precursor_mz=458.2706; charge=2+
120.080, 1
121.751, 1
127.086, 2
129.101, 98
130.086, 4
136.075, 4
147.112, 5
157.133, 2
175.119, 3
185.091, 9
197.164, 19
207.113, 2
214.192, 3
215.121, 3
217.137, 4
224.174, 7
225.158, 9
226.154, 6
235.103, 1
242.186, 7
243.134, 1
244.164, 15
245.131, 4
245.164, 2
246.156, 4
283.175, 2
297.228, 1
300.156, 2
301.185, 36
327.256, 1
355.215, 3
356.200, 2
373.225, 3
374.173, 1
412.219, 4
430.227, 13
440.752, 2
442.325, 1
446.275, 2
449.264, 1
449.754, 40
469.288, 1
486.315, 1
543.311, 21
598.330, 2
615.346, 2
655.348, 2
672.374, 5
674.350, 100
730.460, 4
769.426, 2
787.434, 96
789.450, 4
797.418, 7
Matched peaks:
147.112 → y1
244.164 → y2
301.185 → y3
430.227 → y4
543.311 → y5
674.350 → y6
787.434 → y7
242.186 → b2
373.225 → b3
486.315 → b4
615.346 → b5
672.374 → b6
769.426 → b7
129.101 → y1-H2O
130.086 → y1-NH3
226.154 → y2-H2O
283.175 → y3-H2O
412.219 → y4-H2O
224.174 → b2-H2O
225.158 → b2-NH3
355.215 → b3-H2O
356.200 → b3-NH3
469.288 → b4-NH3
598.330 → b5-NH3
655.348 → b6-NH3
214.192 → a2
449.264 → parent-H2O++
449.754 → parent-NH3++
217.137 → int LM-CO
243.134 → int IE
245.131 → int LM
300.156 → int IEG
374.173 → int MIE
Interpretation: KLMIEGPK
Match confidence: 99%
Modifications: none
Calculated mass: 914.5259 Da
Precursor error: +0.8 ppm
Share of listed intensity explained: 87%
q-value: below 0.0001
From protein: Guanyl-specific ribonuclease pgl-3 (pgl-3, G5EBV6)
Organism: Caenorhabditis elegans
Observed mass: 914.527 Da
Stretches of unproven order: none

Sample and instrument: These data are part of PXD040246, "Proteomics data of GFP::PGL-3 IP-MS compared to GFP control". This one is from Caenorhabditis elegans. Conditions of this sample: material: embryos; treatment: heat stress (26 °C); extract: GFP-Trap immunoprecipitation. Enzyme used for proteolysis: trypsin. Peptides were fragmented with HCD and the spectra were recorded on Orbitrap Exploris 480.